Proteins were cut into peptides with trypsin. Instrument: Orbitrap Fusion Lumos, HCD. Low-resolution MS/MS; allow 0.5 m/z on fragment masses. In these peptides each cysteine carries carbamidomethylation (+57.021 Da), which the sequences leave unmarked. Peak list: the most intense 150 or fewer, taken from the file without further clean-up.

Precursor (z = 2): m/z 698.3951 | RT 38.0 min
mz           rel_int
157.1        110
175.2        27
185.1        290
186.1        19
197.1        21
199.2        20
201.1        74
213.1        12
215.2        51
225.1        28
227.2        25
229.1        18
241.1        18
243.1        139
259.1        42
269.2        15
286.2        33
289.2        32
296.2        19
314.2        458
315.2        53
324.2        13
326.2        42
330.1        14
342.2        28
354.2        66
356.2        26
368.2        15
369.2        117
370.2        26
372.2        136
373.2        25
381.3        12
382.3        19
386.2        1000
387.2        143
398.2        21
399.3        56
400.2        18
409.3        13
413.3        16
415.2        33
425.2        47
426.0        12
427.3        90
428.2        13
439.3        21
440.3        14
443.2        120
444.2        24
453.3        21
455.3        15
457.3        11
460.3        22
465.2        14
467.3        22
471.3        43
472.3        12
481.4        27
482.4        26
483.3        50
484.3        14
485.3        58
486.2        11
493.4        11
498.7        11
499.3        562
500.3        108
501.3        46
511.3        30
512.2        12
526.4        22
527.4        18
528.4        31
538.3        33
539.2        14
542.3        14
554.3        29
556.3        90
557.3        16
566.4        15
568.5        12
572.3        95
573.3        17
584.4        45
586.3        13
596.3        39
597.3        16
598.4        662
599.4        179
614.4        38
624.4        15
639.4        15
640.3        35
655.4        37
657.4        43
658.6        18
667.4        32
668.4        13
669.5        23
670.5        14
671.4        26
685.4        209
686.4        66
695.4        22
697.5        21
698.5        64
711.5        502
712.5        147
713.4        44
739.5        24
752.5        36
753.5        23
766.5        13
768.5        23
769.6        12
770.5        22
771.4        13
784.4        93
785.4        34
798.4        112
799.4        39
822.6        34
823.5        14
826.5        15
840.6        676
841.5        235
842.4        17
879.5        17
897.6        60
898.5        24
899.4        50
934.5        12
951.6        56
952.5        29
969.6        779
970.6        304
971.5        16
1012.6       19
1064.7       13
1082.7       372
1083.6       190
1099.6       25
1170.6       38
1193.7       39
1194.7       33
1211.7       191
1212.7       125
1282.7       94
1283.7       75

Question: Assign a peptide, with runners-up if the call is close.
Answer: IAELEELVIPGGR
Posterior probability: 0.99

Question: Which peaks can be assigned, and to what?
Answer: 386.2 is y4, 969.6 is y9, 840.6 is y8, 598.4 is y6, 499.3 is y5, 711.5 is y7, 314.2 is b3, 1082.7 is y10, 970.6 is y9 13C, 185.1 is b2, 841.5 is y8 13C, 685.4 is b6, 1211.7 is y11, 1083.6 is y10 13C, 599.4 is y6 13C, 712.5 is y7 13C, 387.2 is y4 13C, 1212.7 is y11 13C, 369.2 is y4-NH3, 798.4 is b7, 157.1 is a2 or y1-H2O, 500.3 is y5 13C, 1282.7 is y12, 556.3 is b5, 427.3 is b4, 1283.7 is y12 13C, 686.4 is b6 13C, 897.6 is b8, 485.3 is y9^2, 951.6 is y9-H2O, 399.3 is a4, 215.2 is y2-NH3, 657.4 is a6, 799.4 is b7 13C, 822.6 is y8-H2O, 286.2 is a3, 538.3 is b5-H2O, 289.2 is y3, 667.4 is b6-H2O, 528.4 is a5, 175.2 is y1, 481.4 is y5-H2O, 356.2 is y7^2, 370.2 is y4-NH3 13C, 898.5 is b8 13C, 770.5 is a7, 557.3 is b5 13C, 539.2 is b5-H2O 13C, 428.2 is b4 13C, 668.4 is b6-H2O 13C

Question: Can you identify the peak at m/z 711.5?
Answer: For m/z 711.5, the assignment is y7: the last 7 residues (LVIPGGR), charge 1+.